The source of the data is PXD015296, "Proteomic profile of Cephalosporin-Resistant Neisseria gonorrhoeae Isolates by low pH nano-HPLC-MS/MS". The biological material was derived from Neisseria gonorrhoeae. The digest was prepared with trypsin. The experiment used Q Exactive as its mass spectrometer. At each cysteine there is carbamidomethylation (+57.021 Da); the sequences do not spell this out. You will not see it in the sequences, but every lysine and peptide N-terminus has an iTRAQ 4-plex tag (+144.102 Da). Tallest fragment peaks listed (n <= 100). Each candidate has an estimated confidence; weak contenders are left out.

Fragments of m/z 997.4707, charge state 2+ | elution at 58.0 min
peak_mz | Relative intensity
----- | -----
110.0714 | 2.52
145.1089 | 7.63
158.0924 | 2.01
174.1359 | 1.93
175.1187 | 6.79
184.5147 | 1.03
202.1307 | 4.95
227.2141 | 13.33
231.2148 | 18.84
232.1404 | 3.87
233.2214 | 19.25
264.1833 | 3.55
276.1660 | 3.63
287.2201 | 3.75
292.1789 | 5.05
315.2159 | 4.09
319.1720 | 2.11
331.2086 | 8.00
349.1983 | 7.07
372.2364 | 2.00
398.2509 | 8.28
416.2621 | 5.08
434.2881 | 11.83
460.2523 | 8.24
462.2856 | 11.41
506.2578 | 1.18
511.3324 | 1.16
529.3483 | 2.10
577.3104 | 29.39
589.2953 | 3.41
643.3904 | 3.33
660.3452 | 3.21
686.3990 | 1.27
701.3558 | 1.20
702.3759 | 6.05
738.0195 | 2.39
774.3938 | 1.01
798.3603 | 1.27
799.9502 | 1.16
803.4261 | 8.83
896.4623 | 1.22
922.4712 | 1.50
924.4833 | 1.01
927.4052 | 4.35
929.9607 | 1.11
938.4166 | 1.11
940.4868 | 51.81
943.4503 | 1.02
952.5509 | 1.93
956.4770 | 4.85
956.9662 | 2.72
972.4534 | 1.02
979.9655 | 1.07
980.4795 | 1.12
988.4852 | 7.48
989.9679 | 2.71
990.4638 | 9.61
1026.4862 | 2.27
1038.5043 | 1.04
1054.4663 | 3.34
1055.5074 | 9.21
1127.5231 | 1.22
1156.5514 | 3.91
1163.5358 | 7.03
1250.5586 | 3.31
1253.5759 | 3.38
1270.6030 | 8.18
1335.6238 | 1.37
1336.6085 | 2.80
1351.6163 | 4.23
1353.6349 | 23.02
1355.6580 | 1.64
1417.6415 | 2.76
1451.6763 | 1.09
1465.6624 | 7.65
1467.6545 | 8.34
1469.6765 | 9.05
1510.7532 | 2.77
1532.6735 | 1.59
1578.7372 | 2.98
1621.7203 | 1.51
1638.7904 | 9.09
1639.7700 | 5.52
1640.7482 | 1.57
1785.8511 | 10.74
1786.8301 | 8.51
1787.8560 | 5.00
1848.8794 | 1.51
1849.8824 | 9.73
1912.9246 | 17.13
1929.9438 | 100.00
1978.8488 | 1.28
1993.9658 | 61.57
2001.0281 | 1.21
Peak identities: 175.1187 y_1 +R, 232.1404 y_2 +G, 331.2086 y_3 +V, 460.2523 y_4 +E, 589.2953 y_5 +E, 702.3759 y_6 +L, 803.4261 y_7 +T, 940.4868 y_8 +H, 1055.5074 y_9 +D, 1156.5514 y_10 +T, 1270.6030 y_11 +N, 1417.6415 y_12 +M(+15.99), 1532.6735 y_13 +D, 292.1789 b_1 +F, 349.1983 b_2 +G, 462.2856 b_3 +I, 577.3104 b_4 +D, 1054.4663 b_8, 158.0924 y_1-NH3, 922.4712 y_8-H2O, 1253.5759 y_11-NH3, 1353.6349 y_12-CH4SO, 660.3452 b_5-CH4SO, 774.3938 b_6-CH4SO, 990.4638 b_8-CH4SO, 1127.5231 b_9-CH4SO, 264.1833 a_1, 434.2881 a_3, 110.0714 immonium H, 145.1089 cleaved tag
Call: FGIDM(+15.99)NTDHTLEEVGR
Assignment confidence: 99%
Competing matches: none found
Modifications: oxidation on M5; Calculated mass: 1992.9333 Da; Explained intensity: 37%; Bond coverage: 15 of 15; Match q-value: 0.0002; Neutral mass: 1992.927 Da